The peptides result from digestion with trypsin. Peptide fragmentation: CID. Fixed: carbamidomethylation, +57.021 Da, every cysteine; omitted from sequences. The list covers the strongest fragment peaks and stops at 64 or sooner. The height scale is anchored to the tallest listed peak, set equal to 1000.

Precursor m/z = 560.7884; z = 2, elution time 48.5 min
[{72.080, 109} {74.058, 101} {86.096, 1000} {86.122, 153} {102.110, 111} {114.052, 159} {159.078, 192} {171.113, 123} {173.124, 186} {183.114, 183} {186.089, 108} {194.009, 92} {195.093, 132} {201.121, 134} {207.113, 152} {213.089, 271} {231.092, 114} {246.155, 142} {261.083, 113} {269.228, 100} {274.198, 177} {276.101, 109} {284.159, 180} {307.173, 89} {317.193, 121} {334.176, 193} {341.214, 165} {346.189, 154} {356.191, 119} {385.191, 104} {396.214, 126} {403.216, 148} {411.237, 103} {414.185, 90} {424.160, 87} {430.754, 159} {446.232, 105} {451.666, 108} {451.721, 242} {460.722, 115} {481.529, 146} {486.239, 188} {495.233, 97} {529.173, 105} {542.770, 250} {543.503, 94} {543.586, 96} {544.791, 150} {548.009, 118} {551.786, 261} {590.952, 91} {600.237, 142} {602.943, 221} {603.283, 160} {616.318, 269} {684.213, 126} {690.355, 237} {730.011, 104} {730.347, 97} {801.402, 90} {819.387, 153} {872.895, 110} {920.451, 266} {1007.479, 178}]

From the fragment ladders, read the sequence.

Neutral precursor mass: 1119.562 Da, from m/z 560.7884 at charge 2+.

y series, C-terminal residue first, counted from water plus a proton (19.018):
y2 246.155: +227.137 = a gap (could be A + R, or L/I + N, or Q + V, in either order)
y3 317.193: +71.038 = A
y4 446.232: +129.039 = E
y6 690.355: +244.123 = a gap (could be F + P, or L/I + M, in either order)
y7 819.387: +129.032 = E
y8 920.451: +101.064 = T
y9 1007.479: +87.028 = S
Between the last y ion and the whole peptide (MH+): 113.09 = L/I

That gives LSTE[244.123 Da]EA[227.137 Da]; these steps do not settle the rest. Any L could be I.

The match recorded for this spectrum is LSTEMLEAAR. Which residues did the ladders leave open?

The gap of 244.123 is ML, calculated 244.125.
The gap of 227.137 is AR, calculated 227.138.
The whole peptide comes to 1119.559 Da, against 1119.562 measured.

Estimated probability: 99%
Peak identities:
mz,ion
86.10,imm. L/I
173.12,a2
183.11,b2-H2O
201.12,b2
246.16,y2
284.16,b3-H2O
317.19,y3
446.23,y4
451.72,y8-H2O^2+
460.72,y8^2+
495.23,y9-H2O^2+
551.79,precursor-H2O^2+
690.36,y6
801.40,y7-H2O
819.39,y7
920.45,y8
1007.48,y9